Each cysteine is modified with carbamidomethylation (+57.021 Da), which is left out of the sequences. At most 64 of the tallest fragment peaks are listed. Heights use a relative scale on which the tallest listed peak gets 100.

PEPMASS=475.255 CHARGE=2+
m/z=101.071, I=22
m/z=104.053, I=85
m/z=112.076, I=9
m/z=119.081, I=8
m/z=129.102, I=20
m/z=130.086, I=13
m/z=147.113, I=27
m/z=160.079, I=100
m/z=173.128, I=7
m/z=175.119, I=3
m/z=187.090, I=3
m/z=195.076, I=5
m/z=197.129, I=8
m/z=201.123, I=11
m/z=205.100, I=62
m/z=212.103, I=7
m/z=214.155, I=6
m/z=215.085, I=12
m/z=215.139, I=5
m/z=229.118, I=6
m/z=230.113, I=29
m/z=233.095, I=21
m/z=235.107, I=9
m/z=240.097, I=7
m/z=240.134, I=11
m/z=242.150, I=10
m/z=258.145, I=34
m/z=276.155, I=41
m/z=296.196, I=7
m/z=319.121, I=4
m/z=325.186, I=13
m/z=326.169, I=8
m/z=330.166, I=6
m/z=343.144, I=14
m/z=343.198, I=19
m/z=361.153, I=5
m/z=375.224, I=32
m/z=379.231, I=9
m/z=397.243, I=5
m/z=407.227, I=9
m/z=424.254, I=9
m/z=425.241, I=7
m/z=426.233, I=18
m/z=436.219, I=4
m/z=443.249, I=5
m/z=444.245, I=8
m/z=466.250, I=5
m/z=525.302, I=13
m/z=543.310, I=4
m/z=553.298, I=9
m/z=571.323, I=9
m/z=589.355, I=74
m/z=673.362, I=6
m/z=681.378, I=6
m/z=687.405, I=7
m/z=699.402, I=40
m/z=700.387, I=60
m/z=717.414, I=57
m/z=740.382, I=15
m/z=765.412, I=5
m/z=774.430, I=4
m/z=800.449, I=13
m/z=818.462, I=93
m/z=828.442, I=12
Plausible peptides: {"MTQLTVEK": "99%"}
Elemental formula: C40H72N10O14S
Explained intensity: 73%
Bond coverage: 6 of 7
Neutral mass: 948.495 Da
Order taken from the database: L4-T5
Assigned peaks: 101.07 imm Q | 104.05 imm M | 129.10 y1-H2O+ | 130.09 y1-NH3+ | 147.11 y1+ | 173.13 internal TV-CO | 197.13 internal LT-H2O | 201.12 internal TV | 205.10 a2+ | 212.10 internal TQ-H2O | 214.16 internal QL-CO | 215.09 b2-H2O+ | 215.14 internal LT | 229.12 internal VE | 230.11 internal TQ | 233.10 b2+ | 242.15 internal QL | 258.15 y2-H2O+ | 276.16 y2+ | 325.19 internal TQL-H2O | 330.17 internal TVE | 343.14 b3-H2O+ | 343.20 internal TQL | 361.15 b3+ | 375.22 y3+ | 443.25 internal LTVE | 444.25 internal TQLT | 466.25 precursor-H2O++ | 589.36 y5+ | 699.40 y6-H2O+ | 700.39 y6-NH3+ | 717.41 y6+ | 800.45 y7-H2O+ | 818.46 y7+

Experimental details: Protease used: trypsin. The peptides were measured on Orbitrap Fusion Lumos.